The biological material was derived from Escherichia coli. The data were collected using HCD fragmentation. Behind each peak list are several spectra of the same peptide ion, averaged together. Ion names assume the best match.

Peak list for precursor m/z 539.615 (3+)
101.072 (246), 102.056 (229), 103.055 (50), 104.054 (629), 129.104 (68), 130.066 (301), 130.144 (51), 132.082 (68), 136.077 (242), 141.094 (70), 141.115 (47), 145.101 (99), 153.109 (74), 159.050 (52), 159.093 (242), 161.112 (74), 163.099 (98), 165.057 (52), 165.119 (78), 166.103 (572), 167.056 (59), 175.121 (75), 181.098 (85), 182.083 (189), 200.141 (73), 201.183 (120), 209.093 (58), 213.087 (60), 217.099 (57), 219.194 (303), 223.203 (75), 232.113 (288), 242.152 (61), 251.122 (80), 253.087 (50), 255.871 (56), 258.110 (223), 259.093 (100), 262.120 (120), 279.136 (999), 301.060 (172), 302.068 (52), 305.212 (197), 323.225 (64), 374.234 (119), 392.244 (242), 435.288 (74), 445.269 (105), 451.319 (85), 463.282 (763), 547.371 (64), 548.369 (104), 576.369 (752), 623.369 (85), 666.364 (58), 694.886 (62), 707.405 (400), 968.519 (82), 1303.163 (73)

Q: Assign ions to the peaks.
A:
m/z 182.083: y1
m/z 279.136: y2
m/z 392.244: b1
m/z 463.282: b2
m/z 576.369: b3
m/z 707.405: b4
m/z 968.519: b6
m/z 445.269: b2-H2O
m/z 435.288: a2
m/z 548.369: a3
m/z 242.152: internal-LQ
m/z 258.110: internal-QE
m/z 262.120: internal-FN
m/z 101.072: imm. Q
m/z 102.056: imm. E
m/z 104.054: imm. M
m/z 136.077: imm. Y
m/z 305.212: whole tag

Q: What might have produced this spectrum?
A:
#1 [iTRAQ8plex]-SALMFNLQEPY, probability 99%